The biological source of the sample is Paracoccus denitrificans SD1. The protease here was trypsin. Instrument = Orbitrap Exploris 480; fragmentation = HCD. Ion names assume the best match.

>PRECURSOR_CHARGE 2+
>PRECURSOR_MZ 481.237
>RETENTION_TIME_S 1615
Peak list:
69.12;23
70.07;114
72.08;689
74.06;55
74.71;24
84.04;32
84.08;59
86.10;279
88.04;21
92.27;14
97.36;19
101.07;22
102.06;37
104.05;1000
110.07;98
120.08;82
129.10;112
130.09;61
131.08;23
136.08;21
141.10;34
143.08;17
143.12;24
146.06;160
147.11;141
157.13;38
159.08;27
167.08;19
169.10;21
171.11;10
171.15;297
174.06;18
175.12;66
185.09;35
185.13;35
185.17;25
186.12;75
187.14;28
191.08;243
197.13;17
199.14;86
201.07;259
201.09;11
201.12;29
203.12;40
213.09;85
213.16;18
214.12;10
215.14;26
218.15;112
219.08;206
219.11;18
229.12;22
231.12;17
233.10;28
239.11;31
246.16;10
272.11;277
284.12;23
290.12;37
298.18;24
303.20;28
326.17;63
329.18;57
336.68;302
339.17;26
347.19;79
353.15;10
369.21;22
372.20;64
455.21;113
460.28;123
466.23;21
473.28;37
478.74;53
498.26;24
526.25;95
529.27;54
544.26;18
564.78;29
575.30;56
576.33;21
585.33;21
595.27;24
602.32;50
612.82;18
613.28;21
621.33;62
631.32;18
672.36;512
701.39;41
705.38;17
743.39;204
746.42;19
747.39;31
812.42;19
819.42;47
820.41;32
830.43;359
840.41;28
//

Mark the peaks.
147.11: y1, 218.15: y2, 347.19: y3, 460.28: y4, 575.30: y5, 672.36: y6, 336.68: y6(2+), 743.39: y7, 372.20: y7(2+), 830.43: y8, 219.08: b2, 290.12: b3, 129.10: y1-H2O, 130.09: y1-NH3, 201.12: y2-NH3, 329.18: y3-H2O, 812.42: y8-H2O, 201.07: b2-H2O, 272.11: b3-H2O, 191.08: a2, 131.08: internal SA-CO, 141.10: internal AP-CO, 159.08: internal SA, 169.10: internal AP, 185.09: internal PD-CO, 201.09: internal EA, 213.09: internal PD, 229.12: internal DI, 284.12: internal APD, 326.17: internal PDI, 455.21: internal PDIE, 526.25: internal PDIEA, 70.07: immonium P, 84.04: immonium E-H2O, 84.08: immonium K-NH3, 86.10: immonium L/I, 88.04: immonium D, 102.06: immonium E, 104.05: immonium M

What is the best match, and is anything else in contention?
MSAPDIEAK, 0.99

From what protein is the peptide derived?
1-deoxy-D-xylulose-5-phosphate synthase (dxs, A1AZ20), residues 619 to 627.

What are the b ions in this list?
b2 and b3.

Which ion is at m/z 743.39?
The peak at m/z 743.39 comes from y7, that is, the last 7 residues (APDIEAK), charge 1+.